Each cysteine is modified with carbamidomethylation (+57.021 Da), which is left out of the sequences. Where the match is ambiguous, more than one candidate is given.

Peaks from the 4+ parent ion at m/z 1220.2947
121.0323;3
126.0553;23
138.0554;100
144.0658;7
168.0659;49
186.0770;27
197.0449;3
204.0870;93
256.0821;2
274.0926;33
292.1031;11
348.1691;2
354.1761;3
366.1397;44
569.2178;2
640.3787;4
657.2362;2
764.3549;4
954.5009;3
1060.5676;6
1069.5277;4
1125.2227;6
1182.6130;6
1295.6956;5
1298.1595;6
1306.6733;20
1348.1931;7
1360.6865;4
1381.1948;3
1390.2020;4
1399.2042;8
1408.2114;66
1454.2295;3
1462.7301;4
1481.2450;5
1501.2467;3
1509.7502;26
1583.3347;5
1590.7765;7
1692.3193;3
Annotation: -
Candidates, best first: unassigned

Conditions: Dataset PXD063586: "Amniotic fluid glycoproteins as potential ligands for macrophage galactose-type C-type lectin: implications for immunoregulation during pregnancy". Sample organism: Homo sapiens. The digestion used trypsin. MS/MS acquired on Orbitrap Exploris 480.